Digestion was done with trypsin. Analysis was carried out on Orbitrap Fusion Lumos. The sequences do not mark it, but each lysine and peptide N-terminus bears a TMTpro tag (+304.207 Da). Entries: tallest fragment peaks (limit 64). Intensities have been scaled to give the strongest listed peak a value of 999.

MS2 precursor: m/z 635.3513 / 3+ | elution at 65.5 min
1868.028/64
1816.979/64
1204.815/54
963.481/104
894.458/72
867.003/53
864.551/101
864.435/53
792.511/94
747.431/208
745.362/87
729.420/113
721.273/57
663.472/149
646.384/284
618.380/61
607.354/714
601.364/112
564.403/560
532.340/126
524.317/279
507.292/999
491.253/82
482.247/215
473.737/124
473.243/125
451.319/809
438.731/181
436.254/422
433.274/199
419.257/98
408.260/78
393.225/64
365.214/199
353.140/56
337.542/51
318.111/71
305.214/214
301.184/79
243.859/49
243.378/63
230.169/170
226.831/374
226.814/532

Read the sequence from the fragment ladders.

From precursor m/z 635.3513 and charge 3+, the neutral mass comes to 1903.032 Da.

The y-ion series, read from the C-terminus, with a start of 19.018 (water plus a proton):
y1 451.319: +432.301 = K(+304.21)
y2 564.403: +113.084 = L/I
y3 663.472: +99.069 = V
y4 792.511: +129.039 = E
From the last y ion up to MH+: 1111.53 = a gap, not read here

b ladder from the N-terminus, baseline proton = 1.007:
b1 419.257: +418.250 = N with the terminal +304.21
b2 532.340: +113.083 = L/I
b3 646.384: +114.044 = N
b4 747.431: +101.047 = T
b5 894.458: +147.027 = M(+15.99)

b 894.458 plus y 792.511 differs from the neutral mass plus two protons by 218.08 = a gap (could be A + M(+15.99), or M + S, in either order)

Result: NLNTM(+15.99)<gap 218.08>EVLK, incomplete where a mass is shown. Each L may be isoleucine.

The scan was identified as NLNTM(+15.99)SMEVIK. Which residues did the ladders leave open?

The gap of 218.08 is SM, calculated 218.073.
Its calculated mass is 1903.040 Da, and the precursor gives 1903.032.

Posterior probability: 99%
Fragment matches:
451.319: y_1
564.403: y_2
646.384: b_3
305.214: whole tag
747.431: b_4
663.472: y_3
532.340: b_2
473.243: internal MEVI
729.420: b_4-H2O
963.481: b_6-H2O
419.257: b_1
792.511: y_4
894.458: b_5